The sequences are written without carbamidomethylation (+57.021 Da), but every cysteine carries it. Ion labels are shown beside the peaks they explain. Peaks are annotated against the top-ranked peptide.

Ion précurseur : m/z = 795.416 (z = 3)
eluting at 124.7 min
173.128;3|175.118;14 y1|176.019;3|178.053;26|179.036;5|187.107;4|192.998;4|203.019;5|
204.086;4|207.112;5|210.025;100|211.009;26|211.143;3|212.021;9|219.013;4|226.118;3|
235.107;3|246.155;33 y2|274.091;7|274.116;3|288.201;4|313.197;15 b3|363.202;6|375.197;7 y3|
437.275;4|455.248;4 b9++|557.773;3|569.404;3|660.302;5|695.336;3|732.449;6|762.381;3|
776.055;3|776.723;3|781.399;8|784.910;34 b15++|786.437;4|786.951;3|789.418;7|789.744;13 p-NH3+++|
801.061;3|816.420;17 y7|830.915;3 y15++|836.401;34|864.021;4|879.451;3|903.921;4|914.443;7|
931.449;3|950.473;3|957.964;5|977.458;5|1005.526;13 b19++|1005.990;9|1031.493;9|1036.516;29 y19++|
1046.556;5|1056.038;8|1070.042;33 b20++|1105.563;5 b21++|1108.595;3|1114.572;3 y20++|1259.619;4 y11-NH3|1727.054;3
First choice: VGRPSNIGQAQPIIDQLAEEAR, carrying a sodium ion in place of a proton (+21.982 Da) at an undetermined site (about even)

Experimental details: Organisms in this study: Homo sapiens and Mus musculus. Enzyme used for proteolysis: trypsin. Which instrument? Q Exactive.